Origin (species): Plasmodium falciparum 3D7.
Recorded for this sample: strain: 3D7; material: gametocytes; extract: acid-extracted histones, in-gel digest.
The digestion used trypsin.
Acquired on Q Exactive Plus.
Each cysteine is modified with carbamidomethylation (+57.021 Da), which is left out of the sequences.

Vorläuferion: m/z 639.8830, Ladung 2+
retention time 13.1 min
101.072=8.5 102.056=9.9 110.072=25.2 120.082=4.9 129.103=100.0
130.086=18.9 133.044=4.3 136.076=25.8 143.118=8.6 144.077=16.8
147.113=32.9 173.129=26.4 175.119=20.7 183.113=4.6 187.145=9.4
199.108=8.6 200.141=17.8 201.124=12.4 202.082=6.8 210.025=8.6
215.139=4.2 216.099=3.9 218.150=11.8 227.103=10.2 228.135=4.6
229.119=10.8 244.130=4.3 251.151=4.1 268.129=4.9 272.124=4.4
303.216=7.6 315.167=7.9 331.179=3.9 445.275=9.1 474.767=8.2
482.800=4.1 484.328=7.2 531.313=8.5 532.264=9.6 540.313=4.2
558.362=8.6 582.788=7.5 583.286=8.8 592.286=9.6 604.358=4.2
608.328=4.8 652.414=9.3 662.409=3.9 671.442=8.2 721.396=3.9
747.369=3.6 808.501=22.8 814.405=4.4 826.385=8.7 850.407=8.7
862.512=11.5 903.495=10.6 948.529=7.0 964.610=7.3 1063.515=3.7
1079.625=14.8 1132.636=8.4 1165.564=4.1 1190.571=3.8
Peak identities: 147.11 = y(1) +K, 218.15 = y(2) +A, 445.28 = y(4) +NL, 558.36 = y(5) +I, 671.44 = y(6) +I, 808.50 = y(7) +H, 964.61 = y(9) +GV, 482.80 = y(9)^2, 1079.63 = y(10) +D, 540.31 = y(10)^2, 604.36 = y(11)^2 +K, 200.14 = b(2) +AK, 315.17 = b(3) +D, 721.40 = b(7), 948.53 = b(9) +IN, 474.77 = b(9)^2, 531.31 = b(10)^2 +L, 1132.64 = b(11) +A, 129.10 = y(1)-H2O, 130.09 = y(1)-NH3, 201.12 = y(2)-NH3, 183.11 = b(2)-NH3, 272.12 = int(DGV), 110.07 = imm H
Best match: AKDGVHIINLAK - 0.99
Chemical formula: C57H99N17O16
Mass error: +4.6 ppm
Intensity explained: 51%
Bonds covered: 10 of 11
Taxon: Plasmodium falciparum
Measured neutral mass: 1277.751 Da